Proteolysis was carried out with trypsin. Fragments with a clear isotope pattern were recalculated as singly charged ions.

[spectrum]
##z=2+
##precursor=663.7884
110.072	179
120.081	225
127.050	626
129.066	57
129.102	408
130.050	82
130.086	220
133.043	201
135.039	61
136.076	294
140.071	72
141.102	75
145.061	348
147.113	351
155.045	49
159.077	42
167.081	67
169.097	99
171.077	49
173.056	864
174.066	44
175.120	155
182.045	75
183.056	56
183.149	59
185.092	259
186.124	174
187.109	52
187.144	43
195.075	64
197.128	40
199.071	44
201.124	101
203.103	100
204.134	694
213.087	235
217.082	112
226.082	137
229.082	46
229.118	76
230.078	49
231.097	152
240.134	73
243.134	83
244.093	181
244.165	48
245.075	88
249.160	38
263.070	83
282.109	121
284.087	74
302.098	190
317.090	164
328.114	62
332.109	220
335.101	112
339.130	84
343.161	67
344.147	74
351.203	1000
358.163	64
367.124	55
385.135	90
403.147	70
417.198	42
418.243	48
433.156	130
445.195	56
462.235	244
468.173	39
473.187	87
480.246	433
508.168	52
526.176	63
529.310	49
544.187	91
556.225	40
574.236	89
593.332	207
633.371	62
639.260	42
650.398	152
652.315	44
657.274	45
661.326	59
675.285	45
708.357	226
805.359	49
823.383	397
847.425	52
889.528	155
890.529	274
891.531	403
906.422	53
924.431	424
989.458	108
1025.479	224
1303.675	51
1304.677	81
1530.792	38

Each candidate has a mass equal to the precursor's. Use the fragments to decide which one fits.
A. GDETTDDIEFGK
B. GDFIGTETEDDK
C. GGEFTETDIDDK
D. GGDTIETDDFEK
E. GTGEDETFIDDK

Option A, GDETTDDIEFGK.

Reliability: 99%
Assigned peaks: {"120.081": "immonium F", "129.102": "y1-H2O", "130.086": "y1-NH3", "145.061": "a2", "147.113": "y1", "155.045": "b2-H2O", "173.056": "b2", "185.092": "internal TT-H2O", "186.124": "y2-H2O", "187.109": "y2-NH3", "199.071": "internal TD-H2O", "201.124": "internal DI-CO", "203.103": "internal TT", "204.134": "y2", "213.087": "internal ET-H2O", "217.082": "internal TD", "229.118": "internal DI", "231.097": "internal ET", "243.134": "internal IE", "245.075": "internal DE", "284.087": "b3-H2O", "302.098": "b3", "332.109": "internal TDD", "344.147": "internal DDI", "351.203": "y3", "358.163": "internal DIE", "385.135": "b4-H2O", "403.147": "b4", "433.156": "internal TTDD", "445.195": "internal TDDI", "462.235": "y4-H2O", "473.187": "internal DDIE", "480.246": "y4", "593.332": "y5", "708.357": "y6", "823.383": "y7", "906.422": "y8-H2O", "924.431": "y8", "1025.479": "y9"}